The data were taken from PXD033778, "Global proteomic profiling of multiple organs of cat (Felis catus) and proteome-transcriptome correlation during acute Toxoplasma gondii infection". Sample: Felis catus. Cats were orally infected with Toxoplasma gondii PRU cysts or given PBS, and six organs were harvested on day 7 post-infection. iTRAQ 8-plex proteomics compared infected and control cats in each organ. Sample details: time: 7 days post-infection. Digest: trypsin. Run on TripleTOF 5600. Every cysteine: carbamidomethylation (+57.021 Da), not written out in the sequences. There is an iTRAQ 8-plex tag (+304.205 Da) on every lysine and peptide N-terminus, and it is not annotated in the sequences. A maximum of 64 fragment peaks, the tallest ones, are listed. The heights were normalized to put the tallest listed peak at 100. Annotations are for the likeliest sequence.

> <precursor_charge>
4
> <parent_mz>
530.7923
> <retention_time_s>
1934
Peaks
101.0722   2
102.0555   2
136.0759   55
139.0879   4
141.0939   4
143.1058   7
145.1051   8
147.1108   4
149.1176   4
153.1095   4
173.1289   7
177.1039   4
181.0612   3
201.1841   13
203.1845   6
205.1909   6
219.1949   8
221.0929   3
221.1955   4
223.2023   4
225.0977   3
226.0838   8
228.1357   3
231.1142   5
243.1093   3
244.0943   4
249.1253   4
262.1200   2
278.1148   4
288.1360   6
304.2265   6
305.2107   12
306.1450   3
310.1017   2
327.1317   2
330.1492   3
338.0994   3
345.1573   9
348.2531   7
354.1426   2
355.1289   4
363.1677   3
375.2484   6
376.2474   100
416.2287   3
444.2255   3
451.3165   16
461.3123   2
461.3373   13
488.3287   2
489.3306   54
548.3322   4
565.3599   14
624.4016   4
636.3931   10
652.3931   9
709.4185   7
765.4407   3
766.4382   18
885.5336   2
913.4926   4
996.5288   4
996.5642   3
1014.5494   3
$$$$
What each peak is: 451.3165: y(1), 565.3599: y(2), 636.3931: y(3), 765.4407: y(4), 376.2474: b(1), 489.3306: b(2), 652.3931: b(3), 709.4185: b(4), 766.4382: b(5), 913.4926: b(6), 1014.5494: b(7), 548.3322: y(2)-17, 996.5288: b(7)-18, 348.2531: a(1), 461.3373: a(2), 624.4016: a(3), 221.0929: int YG, 243.1093: int QN, 306.1450: int GFT, 102.0555: imm(E), 136.0759: imm(Y), 305.2107: intact tag
Shortlist:
  ALYGGFTVQNEANK: 99%
Chemical formula: C81[13C]14H150N24[15N]2O28 | Error: -5.8 ppm | Intensity explained: 65% | Taxon: Felis catus | Neutral mass: 2119.140 Da | Order taken from the database: V8-N10